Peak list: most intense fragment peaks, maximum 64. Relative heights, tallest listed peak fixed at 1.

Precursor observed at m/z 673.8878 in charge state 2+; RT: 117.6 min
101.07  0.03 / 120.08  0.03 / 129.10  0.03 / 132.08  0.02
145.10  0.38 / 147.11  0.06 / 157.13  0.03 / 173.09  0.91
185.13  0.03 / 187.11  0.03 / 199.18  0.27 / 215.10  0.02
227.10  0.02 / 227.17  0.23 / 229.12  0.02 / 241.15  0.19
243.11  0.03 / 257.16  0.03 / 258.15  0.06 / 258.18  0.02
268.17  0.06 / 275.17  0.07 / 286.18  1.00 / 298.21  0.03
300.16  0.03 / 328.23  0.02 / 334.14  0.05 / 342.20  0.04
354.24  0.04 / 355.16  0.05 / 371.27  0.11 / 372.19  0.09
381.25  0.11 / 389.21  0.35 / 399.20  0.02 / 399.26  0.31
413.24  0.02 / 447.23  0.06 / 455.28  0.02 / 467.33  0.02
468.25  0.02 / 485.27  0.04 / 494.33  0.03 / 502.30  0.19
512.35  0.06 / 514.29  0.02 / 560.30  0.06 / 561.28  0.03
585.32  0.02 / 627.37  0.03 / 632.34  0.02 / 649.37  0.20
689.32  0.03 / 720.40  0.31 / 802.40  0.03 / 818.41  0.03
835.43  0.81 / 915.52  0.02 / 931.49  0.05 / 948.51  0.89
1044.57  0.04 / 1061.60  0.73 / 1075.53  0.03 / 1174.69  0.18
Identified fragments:
y1: 147.11
y2: 275.17
y3: 389.21
y4: 502.30
y5: 649.37
y6: 720.40
y7: 835.43
y8: 948.51
y9: 1061.60
y10: 1174.69
b2: 173.09
b3: 286.18
b4: 399.26
b5: 512.35
b6: 627.37
y1-H2O: 129.10
y2-H2O: 257.16
y2-NH3: 258.15
y3-NH3: 372.19
y4-NH3: 485.27
y5-NH3: 632.34
y7-NH3: 818.41
y8-NH3: 931.49
y9-NH3: 1044.57
b3-H2O: 268.17
b4-H2O: 381.25
b5-H2O: 494.33
a2: 145.10
a3: 258.18
a4: 371.27
int. AI-CO: 157.13
int. AI: 185.13
int. IL-CO: 199.18
int. IL: 227.17
int. LD: 229.12
int. NQ: 243.11
int. AIL: 298.21
int. LDA: 300.16
int. DAF: 334.14
int. LLD: 342.20
int. LLDA: 413.24
int. ILLD: 455.28
Q immonium: 101.07
F immonium: 120.08
Ranked matches:
1. TAILLDAFLNQK | 99%
Modifications: none
Precursor error: +0.4 ppm
Neutral mass: 1345.761 Da

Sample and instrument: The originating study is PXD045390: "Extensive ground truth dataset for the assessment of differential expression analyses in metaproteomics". enzyme=trypsin. MS/MS on Orbitrap Exploris 480, fragmentation by HCD.